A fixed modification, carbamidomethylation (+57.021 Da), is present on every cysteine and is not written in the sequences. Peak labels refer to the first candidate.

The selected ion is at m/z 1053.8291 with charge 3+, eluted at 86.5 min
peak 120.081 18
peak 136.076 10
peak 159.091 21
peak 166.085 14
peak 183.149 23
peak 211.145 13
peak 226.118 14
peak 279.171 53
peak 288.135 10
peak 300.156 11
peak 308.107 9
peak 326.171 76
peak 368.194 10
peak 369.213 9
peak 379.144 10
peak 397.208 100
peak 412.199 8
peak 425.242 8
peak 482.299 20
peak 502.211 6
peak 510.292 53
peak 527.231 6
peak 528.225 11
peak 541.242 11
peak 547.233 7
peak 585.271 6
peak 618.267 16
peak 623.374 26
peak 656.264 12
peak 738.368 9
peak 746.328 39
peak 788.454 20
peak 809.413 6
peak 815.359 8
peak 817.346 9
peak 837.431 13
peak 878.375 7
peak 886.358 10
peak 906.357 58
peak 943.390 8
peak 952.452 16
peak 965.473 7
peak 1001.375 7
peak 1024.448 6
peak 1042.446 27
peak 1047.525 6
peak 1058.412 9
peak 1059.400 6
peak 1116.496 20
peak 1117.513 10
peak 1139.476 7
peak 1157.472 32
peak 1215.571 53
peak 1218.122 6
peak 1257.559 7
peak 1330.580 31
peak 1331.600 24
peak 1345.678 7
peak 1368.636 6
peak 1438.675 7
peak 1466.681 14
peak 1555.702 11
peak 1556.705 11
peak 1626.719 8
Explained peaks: {"y1 +F": 166.09, "y2 +I": 279.17, "y7": 788.45, "b2 +FC": 308.11, "b3 +A": 379.14, "b5 +PA": 547.23, "b6 +A": 618.27, "b7 +Q": 746.33, "b8 +C": 906.36, "b10 +PI": 1116.50, "b11 +V": 1215.57, "b12 +D": 1330.58, "b14 +PQ": 1555.70, "internal-IDA": 300.16, "internal-PID": 326.17, "internal-PAAQ": 368.19, "internal-PIDA": 397.21, "internal-PQW": 412.20, "internal-PIVD": 425.24, "internal-PIDAI": 510.29, "internal-PAAQC": 528.23, "internal-PQWE": 541.24, "internal-PIDAII": 623.37, "imm. F": 120.08, "imm. W": 159.09, "b14 M+1": 1556.71}
Top hit: FCAPAAQCPIVDPQWESEEGVPIDAIIF - 90%
Formula: C143H211N33O44S2
Precursor error: -2.4 ppm
Share of listed intensity explained: 63%
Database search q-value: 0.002
Measured neutral mass: 3158.465 Da
Residues the ladder does not order: F1-C2, P4-A5, P9-I10, P13-Q14, W15-V21, P22-I26

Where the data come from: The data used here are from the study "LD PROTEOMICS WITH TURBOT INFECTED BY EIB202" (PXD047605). Sample from Scophthalmus maximus. Experimental condition: material: liver lipid droplets; time: 48 hours post-injection; treatment: PBS injection (control). The proteins underwent trypsin digestion. The instrument was Q Exactive HF, and the fragmentation method was HCD.